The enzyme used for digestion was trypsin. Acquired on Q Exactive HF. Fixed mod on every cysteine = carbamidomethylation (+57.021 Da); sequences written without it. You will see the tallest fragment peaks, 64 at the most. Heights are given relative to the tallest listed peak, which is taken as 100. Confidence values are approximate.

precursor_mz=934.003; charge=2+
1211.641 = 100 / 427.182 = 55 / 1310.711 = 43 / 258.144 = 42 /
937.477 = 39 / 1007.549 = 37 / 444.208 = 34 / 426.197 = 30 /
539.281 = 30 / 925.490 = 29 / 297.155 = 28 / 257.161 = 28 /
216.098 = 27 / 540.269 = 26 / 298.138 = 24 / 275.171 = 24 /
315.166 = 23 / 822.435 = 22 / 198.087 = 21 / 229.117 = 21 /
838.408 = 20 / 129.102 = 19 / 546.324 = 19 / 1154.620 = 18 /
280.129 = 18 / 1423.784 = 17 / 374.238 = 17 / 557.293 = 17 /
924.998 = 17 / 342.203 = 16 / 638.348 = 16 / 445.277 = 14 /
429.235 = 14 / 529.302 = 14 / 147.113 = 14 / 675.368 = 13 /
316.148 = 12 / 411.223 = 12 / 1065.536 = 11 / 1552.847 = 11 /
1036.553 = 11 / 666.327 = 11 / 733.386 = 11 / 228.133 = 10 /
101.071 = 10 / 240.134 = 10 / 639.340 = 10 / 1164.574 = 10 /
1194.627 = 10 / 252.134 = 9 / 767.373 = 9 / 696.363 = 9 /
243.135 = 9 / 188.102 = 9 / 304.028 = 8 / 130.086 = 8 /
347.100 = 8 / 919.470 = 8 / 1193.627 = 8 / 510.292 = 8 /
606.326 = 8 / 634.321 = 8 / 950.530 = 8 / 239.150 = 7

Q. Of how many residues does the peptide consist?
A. Peptide length = 17 residues.

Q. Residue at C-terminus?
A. K (lysine).

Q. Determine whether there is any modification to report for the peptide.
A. The answer is no.

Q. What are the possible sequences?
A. QSVELVGFGKFETAVQK - very high, 99%

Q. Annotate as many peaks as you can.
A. 147.113 = y1, 275.171 = y2, 374.238 = y3, 445.277 = y4, 546.324 = y5, 675.368 = y6, 822.435 = y7, 950.530 = y8, 1007.549 = y9, 1154.620 = y10, 1211.641 = y11, 606.326 = y11 2+, 1310.711 = y12, 1423.784 = y13, 1552.847 = y14, 216.098 = b2, 315.166 = b3, 444.208 = b4, 557.293 = b5, 129.102 = y1-H2O, 130.086 = y1-NH3, 257.161 = y2-H2O, 258.144 = y2-NH3, 529.302 = y5-NH3, 1193.627 = y11-H2O, 198.087 = b2-H2O, 297.155 = b3-H2O, 298.138 = b3-NH3, 426.197 = b4-H2O, 427.182 = b4-NH3, 539.281 = b5-H2O, 540.269 = b5-NH3, 638.348 = b6-H2O, 639.340 = b6-NH3, 696.363 = b7-NH3, 101.071 = a1, 188.102 = a2, 924.998 = prec-H2O 2+, 925.490 = prec-NH3 2+, 228.133 = internal VQ, 229.117 = internal VE, 243.135 = internal EL, 316.148 = internal SVE, 342.203 = internal VEL, 429.235 = internal SVEL, 1194.627 = y11-H2O 13C

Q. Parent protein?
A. DNA-binding protein HU (hup, A0AAI8QHU3), residues 41 to 57.

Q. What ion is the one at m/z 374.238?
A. m/z 374.238 is due to y3, that is, the last 3 residues (VQK), charge 1+.

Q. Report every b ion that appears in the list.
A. b2, b3, b4 and b5.